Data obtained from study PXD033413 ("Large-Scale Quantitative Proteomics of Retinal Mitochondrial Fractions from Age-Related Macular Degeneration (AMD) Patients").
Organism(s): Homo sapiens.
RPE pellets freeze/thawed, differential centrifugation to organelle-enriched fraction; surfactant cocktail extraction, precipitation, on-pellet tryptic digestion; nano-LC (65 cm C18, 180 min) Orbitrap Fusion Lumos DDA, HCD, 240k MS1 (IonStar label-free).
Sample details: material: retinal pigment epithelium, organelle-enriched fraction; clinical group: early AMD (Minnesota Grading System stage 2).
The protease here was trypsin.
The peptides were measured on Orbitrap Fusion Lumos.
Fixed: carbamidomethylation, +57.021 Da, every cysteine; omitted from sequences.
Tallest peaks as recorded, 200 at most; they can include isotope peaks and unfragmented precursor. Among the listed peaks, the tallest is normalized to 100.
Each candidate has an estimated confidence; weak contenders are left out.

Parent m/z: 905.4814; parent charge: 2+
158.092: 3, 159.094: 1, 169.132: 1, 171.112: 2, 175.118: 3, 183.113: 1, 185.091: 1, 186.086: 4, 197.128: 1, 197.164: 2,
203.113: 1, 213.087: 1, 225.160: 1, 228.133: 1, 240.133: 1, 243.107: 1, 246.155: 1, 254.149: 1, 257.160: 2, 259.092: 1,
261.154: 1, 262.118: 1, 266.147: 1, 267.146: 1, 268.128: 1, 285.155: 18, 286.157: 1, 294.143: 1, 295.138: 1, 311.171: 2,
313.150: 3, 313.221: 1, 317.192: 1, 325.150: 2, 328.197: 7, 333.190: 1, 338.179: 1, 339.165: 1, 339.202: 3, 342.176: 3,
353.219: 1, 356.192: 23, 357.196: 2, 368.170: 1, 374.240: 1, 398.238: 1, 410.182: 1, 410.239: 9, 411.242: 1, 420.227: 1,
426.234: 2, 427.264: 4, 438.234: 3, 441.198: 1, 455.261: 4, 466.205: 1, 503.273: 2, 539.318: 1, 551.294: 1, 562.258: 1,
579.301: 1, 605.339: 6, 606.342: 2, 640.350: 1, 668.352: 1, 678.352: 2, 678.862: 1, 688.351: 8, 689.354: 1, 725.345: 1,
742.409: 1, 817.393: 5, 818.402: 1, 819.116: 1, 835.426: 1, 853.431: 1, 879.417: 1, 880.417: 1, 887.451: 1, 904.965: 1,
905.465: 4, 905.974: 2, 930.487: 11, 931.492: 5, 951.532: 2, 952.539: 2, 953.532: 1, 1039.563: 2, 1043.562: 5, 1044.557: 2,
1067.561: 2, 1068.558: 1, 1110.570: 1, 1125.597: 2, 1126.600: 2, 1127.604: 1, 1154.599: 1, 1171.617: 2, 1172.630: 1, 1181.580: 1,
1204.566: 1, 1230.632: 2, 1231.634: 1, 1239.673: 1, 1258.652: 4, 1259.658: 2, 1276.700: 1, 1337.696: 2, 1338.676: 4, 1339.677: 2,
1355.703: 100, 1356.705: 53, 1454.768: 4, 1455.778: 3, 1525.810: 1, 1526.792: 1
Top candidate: GLNAVPSQILEGQWAAR
Assignment confidence: very high
Monoisotopic mass: 1808.9533 Da
Error: -2.8 ppm
Explained intensity: 73%
Backbone bonds with an ion: 13 of 16
Protein: Integrin alpha-V (ITGAV, P06756)
Position in protein: 412-428
Species: Homo sapiens
Precursor neutral mass: 1808.948 Da
Cleavage: one end was not made by the enzyme
Ions assigned:
y1 +R	175.12
y2 +A	246.16
y3 +A	317.19
y4 +W	503.27
y6 +GQ	688.35
y7 +E	817.39
y9 +IL	1043.56
y10 +Q	1171.62
y11 +S	1258.65
y12 +P	1355.70
y12^2	678.35
y13 +V	1454.77
y14 +A	1525.81
b2 +GL	171.11
b3 +N	285.16
b4 +A	356.19
b5 +V	455.26
y1-NH3	158.09
y10-NH3	1154.60
y12-H2O	1337.70
y12-NH3	1338.68
b3-H2O	267.15
b3-NH3	268.13
b4-H2O	338.18
b4-NH3	339.17
b5-NH3	438.23
a3	257.16
a4	328.20
a5	427.26
internal VP-CO	169.13
internal PS	185.09
internal NA	186.09
internal VP	197.13
internal LN	228.13
internal PSQ-H2O	295.14
internal PSQ	313.15
internal LNAV	398.24
internal PSQI	426.23
internal PSQIL	539.32
y1-NH3 iso1	159.09
b3 iso1	286.16
b4 iso1	357.20
y6 iso1	689.35
y7 iso1	818.40
y9 iso1	1044.56
y11 iso1	1259.66
y12-NH3 iso1	1339.68
y12 iso1	1356.71
y13 iso1	1455.78